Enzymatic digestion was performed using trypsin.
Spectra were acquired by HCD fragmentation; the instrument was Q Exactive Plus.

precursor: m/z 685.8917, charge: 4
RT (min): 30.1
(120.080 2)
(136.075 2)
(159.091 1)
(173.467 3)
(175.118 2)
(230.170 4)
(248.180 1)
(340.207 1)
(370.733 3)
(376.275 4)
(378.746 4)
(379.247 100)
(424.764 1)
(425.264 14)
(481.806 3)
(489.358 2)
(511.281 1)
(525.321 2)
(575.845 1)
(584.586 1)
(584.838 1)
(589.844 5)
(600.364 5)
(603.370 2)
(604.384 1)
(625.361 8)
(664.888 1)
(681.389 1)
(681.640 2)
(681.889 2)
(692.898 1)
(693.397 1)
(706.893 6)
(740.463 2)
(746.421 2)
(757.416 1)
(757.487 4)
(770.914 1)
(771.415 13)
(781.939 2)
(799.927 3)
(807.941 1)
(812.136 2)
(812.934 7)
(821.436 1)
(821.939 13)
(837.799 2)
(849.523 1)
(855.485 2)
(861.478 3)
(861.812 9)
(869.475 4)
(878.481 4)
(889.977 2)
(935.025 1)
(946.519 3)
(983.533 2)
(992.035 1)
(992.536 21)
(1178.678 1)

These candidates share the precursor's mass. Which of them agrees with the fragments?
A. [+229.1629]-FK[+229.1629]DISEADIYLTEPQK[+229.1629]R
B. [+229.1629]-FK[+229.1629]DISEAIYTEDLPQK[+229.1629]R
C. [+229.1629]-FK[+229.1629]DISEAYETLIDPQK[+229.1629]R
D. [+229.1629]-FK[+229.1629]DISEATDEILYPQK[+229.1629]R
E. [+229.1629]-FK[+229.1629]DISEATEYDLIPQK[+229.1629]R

Option: C; peptide: [+229.1629]-FK[+229.1629]DISEAYETLIDPQK[+229.1629]R. Matches among the b and y ions: 15 for A, 16 for B, 22 for C, 15 for D and 16 for E.

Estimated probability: 0.99
Labelled peaks: {"y1": 175.12, "y4": 757.49, "y4^2": 379.25, "y8^2": 600.36, "y9^2": 664.89, "y10^2": 746.42, "y11^2": 781.94, "y13^2": 889.98, "y14^2": 946.52, "b3": 849.52, "b3^2": 425.26, "b4^2": 481.81, "b5^2": 525.32, "b6": 1178.68, "b6^2": 589.84, "b7^2": 625.36, "b8^2": 706.89, "b9^2": 771.42, "b10^2": 821.94, "b11^2": 878.48, "b12^2": 935.03, "b13^2": 992.54, "y4-NH3": 740.46, "y4-NH3^2": 370.73, "y5-NH3": 855.49, "b10-H2O^2": 812.93, "b11-H2O^2": 869.48, "b13-H2O^2": 983.53, "p-H2O^4": 681.39, "p-NH3^4": 681.64, "imm F": 120.08, "imm Y": 136.08, "cleaved tag": 230.17, "p-NH3^4 13C": 681.89}